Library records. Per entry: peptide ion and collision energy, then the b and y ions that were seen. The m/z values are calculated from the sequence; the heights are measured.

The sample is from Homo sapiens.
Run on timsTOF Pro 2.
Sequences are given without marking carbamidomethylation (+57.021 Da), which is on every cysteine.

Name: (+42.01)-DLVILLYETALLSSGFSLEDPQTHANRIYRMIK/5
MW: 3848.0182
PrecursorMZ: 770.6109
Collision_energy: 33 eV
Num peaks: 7
651.367 52 y10^2+
701.890 82 y11^2+
814.446 31 y13^2+
936.481 100 y15^2+
993.023 81 y16^2+
1102.603 42 b9
1110.073 51 y18^2+

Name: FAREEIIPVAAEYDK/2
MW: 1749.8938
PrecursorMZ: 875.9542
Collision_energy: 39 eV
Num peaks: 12
425.203 77 y3
554.246 60 y4
625.283 52 y5
633.299 26 b5
696.320 53 y6
746.383 72 b6
859.467 50 b7
892.441 44 y8
956.520 26 b8
1005.525 100 y9
1126.625 46 b10
1197.663 43 b11

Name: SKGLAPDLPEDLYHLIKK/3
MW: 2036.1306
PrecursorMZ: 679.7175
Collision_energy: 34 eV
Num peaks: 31
216.134 76 b2
275.208 100 y2
319.721 92 y5^2+
386.240 37 b4
388.292 64 y3
440.250 47 b9^2+
457.277 55 b5
562.285 86 b11^2+
579.830 62 y9^2+
628.356 62 y10^2+
638.435 29 y5
669.357 61 b7
684.898 52 y11^2+
782.441 61 b8
790.938 39 y13^2+
801.498 37 y6
825.430 43 b15^2+
826.456 48 y14^2+
881.972 40 b16^2+
882.998 43 y15^2+
911.509 47 y16^2+
914.582 45 y7
946.020 48 b17^2+
1008.536 5 b10
1029.609 26 y8
1123.563 39 b11
1158.652 28 y9
1255.704 54 y10
1368.789 29 y11
1399.710 24 b13
1536.769 43 b14

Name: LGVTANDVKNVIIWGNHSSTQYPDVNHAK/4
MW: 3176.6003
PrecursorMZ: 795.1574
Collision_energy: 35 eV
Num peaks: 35
270.181 85 b3
371.229 83 b4
390.704 18 y7^2+
442.266 39 b5
469.252 28 y4
472.235 71 y8^2+
506.775 69 b10^2+
556.309 85 b6
568.320 33 y5
586.788 86 y10^2+
612.851 65 b12^2+
669.393 84 b13^2+
671.336 19 b7
683.347 91 y6
742.350 100 y13^2+
762.433 66 b14^2+
770.404 88 b8
780.400 83 y7
827.882 42 y15^2+
898.499 33 b9
920.922 59 y16^2+
943.463 39 y8
977.464 91 y17^2+
1003.526 74 b19^2+
1012.542 17 b10
1034.006 61 y18^2+
1071.522 44 y9
1111.611 58 b11
1118.079 73 b21^2+
1140.561 51 y20^2+
1199.611 69 b22^2+
1224.695 16 b12
1254.143 36 y22^2+
1305.651 53 b24^2+
1337.779 56 b13

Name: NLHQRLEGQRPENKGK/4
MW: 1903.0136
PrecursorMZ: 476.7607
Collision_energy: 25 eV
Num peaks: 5
332.229 43 y3
365.193 70 b3
507.278 100 y9^2+
672.367 46 y6
956.527 64 y8

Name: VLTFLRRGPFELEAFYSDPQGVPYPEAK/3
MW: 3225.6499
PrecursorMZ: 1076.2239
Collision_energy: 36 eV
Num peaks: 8
444.245 100 y4
658.877 70 b11^2+
704.361 36 y6
779.941 49 b13^2+
1071.555 69 b18^2+
1085.563 42 y10
1262.155 43 b22^2+
1392.213 30 b24^2+

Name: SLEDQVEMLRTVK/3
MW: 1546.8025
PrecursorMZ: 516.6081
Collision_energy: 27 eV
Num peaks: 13
330.166 11 b3
374.231 5 y6^2+
488.286 11 y8^2+
503.330 18 y4
552.316 15 y9^2+
609.829 10 y10^2+
616.414 11 y5
674.350 100 y11^2+
730.893 14 y12^2+
747.455 8 y6
876.497 7 y7
975.566 11 y8
1201.588 8 b10

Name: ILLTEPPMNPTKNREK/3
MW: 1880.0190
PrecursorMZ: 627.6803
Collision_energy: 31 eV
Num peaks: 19
227.175 40 b2
340.259 39 b3
436.751 32 y7^2+
441.307 14 b4
570.350 6 b5
607.819 24 y10^2+
656.346 100 y11^2+
667.403 16 b6
674.394 15 y5
720.867 39 y12^2+
771.391 22 y13^2+
803.443 2 b14^2+
827.933 67 y14^2+
872.495 21 y7
884.475 23 y15^2+
895.496 17 b8
986.538 9 y8
1214.631 15 y10
1311.684 11 y11

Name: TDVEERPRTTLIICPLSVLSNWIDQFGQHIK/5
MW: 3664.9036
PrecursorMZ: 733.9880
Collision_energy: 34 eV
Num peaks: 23
260.197 54 y2
582.336 45 y5
649.839 51 b11^2+
693.352 72 y11^2+
706.381 63 b12^2+
729.404 35 y6
736.868 44 y12^2+
762.923 100 b13^2+
793.410 44 y13^2+
842.938 63 b14^2+
842.944 59 y14^2+
857.463 40 y7
886.460 27 y15^2+
943.002 34 y16^2+
948.006 90 b16^2+
972.490 35 y8
983.490 32 b8
991.522 33 b17^2+
991.528 43 y17^2+
1041.057 41 b18^2+
1084.538 45 b9
1085.574 14 y9
1271.653 27 y10

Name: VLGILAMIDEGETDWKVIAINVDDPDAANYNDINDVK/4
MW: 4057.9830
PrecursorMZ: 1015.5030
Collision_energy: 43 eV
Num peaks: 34
270.181 27 b3
383.265 63 b4
475.251 26 y4
490.738 51 y8^2+
496.349 35 b5
547.759 71 y9^2+
567.386 58 b6
588.335 53 y5
618.796 51 y11^2+
698.427 49 b7
703.362 41 y6
724.836 59 y13^2+
811.511 51 b8
817.405 44 y7
886.450 38 b16^2+
926.538 33 b9
935.985 51 b17^2+
946.419 83 y17^2+
980.468 20 y8
992.527 66 b18^2+
1028.045 73 b19^2+
1055.581 51 b10
1084.587 39 b20^2+
1094.511 100 y9
1112.602 54 b11
1165.548 48 y10
1191.143 44 b22^2+
1236.585 12 y11
1306.170 74 b24^2+
1351.612 17 y12
1448.665 38 y13
1621.800 39 b30^2+
1643.799 33 b15
1678.719 42 y15

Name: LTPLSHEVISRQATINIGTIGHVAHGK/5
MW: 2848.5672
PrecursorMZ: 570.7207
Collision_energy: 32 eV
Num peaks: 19
324.682 51 y6^2+
341.193 37 y3
409.735 62 y8^2+
412.230 100 y4
511.299 50 y5
539.301 43 b10^2+
602.333 62 y12^2+
648.358 67 y6
649.367 42 b6
705.379 64 y7
716.899 41 b13^2+
818.463 51 y8
886.998 49 y17^2+
919.511 81 y9
930.514 52 y18^2+
976.532 7 y10
1036.590 59 y20^2+
1089.616 12 y11
1203.659 38 y12